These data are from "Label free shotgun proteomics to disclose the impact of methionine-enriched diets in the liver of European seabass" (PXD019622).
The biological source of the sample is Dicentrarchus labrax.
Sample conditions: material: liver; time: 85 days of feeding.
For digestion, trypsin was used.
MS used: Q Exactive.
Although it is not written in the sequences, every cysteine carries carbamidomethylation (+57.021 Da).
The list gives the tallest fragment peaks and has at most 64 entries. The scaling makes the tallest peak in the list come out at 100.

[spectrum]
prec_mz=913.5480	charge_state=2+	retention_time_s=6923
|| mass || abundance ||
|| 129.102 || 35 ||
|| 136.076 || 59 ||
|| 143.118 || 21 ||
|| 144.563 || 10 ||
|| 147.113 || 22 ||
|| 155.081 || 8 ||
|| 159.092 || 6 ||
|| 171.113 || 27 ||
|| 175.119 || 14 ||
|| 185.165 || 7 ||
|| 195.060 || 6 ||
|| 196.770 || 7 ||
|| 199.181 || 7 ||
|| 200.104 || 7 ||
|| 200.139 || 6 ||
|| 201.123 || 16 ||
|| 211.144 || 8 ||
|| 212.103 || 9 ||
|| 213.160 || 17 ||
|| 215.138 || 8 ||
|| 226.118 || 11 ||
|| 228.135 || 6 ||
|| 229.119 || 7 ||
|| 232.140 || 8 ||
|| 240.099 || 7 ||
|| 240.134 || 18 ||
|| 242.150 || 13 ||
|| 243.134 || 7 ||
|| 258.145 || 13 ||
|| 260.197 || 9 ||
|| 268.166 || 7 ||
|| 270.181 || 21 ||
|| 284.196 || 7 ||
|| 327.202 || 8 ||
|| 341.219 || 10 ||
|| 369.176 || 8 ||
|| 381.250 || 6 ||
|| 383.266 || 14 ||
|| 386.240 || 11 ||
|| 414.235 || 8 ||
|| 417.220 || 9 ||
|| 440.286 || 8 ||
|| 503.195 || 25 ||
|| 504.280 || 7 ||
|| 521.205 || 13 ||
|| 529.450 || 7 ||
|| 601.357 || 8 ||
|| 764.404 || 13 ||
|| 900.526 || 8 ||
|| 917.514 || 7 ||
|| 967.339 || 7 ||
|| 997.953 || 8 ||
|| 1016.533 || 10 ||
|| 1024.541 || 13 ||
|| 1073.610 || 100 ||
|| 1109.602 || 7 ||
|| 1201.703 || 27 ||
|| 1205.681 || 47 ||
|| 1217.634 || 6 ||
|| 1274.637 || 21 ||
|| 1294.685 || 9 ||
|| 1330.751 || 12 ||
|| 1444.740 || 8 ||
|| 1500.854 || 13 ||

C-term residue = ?
R (arginine).

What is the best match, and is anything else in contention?
VLIGLEKPVLFSLGQGR, probability 0.99

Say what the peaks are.
175.119: y1 | 185.165: a2 | 213.160: b2 | 232.140: y2 | 240.134: int. SLG-H2O | 258.145: int. SLG | 284.196: int. LIG | 383.266: b4 | 417.220: y4 | 601.357: y11++ | 764.404: y7 | 1073.610: y10 | 1201.703: y11 | 1330.751: y12 | 1500.854: y14

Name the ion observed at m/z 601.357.
Peak m/z 601.357 -> y11++: the last 11 residues (KPVLFSLGQGR), charge 2+.

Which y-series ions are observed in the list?
y1, y2, y4, y7, y10, y11, y12 and y14.

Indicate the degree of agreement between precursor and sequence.
By calculation the m/z is 913.5486, which means an error of -0.6 ppm.

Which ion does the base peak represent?
You are looking at y10 at m/z 1073.610, which corresponds to the last 10 residues (PVLFSLGQGR), charge 1+.